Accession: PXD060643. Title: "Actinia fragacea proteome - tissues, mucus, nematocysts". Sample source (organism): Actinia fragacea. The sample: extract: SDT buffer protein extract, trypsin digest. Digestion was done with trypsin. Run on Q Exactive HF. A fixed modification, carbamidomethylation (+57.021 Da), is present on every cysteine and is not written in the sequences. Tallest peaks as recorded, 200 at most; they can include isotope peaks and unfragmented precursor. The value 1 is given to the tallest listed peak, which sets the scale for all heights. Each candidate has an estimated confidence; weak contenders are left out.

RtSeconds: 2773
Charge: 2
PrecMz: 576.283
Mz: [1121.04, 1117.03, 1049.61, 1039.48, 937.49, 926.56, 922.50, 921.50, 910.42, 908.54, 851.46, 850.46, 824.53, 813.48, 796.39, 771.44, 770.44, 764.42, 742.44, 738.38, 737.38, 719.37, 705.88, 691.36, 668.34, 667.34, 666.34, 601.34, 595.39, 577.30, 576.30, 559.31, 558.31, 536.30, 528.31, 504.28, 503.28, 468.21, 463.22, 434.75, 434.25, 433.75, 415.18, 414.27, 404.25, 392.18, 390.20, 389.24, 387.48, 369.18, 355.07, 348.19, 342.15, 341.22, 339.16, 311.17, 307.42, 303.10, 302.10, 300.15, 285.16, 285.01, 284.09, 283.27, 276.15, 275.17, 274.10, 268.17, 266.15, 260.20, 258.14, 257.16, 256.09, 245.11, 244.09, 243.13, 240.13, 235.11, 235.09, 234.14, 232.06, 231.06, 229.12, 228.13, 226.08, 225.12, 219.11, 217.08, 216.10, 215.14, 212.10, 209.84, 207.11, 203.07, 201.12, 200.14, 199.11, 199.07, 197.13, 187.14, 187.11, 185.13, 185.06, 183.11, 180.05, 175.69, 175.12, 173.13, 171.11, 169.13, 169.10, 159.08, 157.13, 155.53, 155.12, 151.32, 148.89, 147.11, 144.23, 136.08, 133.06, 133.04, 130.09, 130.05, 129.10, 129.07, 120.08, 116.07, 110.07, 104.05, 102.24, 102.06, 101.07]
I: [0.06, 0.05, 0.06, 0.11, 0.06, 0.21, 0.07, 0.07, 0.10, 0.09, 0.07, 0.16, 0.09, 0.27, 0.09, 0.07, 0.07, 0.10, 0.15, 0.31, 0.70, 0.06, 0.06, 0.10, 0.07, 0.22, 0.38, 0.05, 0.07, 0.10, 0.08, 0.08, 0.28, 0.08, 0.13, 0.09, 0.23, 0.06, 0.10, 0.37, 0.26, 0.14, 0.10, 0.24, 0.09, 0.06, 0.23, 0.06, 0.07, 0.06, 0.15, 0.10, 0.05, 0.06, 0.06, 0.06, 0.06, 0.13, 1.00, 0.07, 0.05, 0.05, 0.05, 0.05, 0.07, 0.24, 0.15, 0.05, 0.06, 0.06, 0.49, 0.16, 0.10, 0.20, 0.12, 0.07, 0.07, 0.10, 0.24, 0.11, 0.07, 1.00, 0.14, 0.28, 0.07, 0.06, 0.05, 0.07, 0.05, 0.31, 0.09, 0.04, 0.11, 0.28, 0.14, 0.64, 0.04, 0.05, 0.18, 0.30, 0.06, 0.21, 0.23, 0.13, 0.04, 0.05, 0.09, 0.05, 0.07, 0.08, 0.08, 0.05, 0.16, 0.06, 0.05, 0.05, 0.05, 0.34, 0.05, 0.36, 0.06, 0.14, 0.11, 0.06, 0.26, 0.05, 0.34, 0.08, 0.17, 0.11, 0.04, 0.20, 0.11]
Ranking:
1. DDALAYLDQK | 99%
PTMs: none
Chemical formula: C50H78N12O19
Calculated monoisotopic mass: 1150.5506 Da
Matched intensity: 41%
Backbone bonds with an ion: 8 of 9
From protein: Amine oxidase (LOC116304326, A0A6P8IRY0)
Observed mass: 1150.551 Da
Assigned peaks: 101.07 is imm Q, 129.10 is y1-H2O, 130.09 is y1-NH3, 136.08 is imm Y, 147.11 is y1, 203.07 is a2, 231.06 is b2, 232.06 is b2 isotope, 257.16 is y2-H2O, 258.14 is y2-NH3, 274.10 is a3, 275.17 is y2, 284.09 is b3-H2O, 300.15 is int(DAL), 302.10 is b3, 303.10 is b3 isotope, 348.19 is int(LAY), 390.20 is y3, 392.18 is int(YLD), 415.18 is b4, 463.22 is int(AYLD), 468.21 is b5-H2O, 503.28 is y4, 504.28 is y4 isotope, 666.34 is y5, 667.34 is y5 isotope, 668.34 is y5 2nd isotope, 719.37 is y6-H2O, 737.38 is y6, 738.38 is y6 isotope, 850.46 is y7, 921.50 is y8, 922.50 is y8 isotope